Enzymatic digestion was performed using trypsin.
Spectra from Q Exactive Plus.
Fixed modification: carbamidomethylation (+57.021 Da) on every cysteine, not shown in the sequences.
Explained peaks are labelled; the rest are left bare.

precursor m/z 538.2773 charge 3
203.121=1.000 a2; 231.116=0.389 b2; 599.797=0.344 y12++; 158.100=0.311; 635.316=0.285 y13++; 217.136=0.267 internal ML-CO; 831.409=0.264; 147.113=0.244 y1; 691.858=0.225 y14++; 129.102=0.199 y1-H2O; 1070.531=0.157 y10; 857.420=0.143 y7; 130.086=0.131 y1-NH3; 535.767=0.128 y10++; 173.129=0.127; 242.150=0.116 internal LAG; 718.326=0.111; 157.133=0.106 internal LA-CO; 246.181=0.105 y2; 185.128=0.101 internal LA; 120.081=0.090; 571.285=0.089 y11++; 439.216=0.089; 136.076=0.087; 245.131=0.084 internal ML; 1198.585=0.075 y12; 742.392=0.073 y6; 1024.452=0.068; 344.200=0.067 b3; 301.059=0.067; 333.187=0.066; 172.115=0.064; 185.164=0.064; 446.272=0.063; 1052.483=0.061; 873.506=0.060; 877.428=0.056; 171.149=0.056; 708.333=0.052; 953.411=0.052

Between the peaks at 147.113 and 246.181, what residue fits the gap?
The step is 99.068; valine (V) has residue mass 99.068 and matches it.

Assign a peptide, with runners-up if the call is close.
MVLAGAGGVDHDMLVK, probability 99%

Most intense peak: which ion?
The annotation at m/z 203.121 is a2, which stands for the first 2 residues (MV), charge 1+, minus CO.

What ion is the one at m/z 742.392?
That's y6 at m/z 742.392, in other words the last 6 residues (HDMLVK), charge 1+.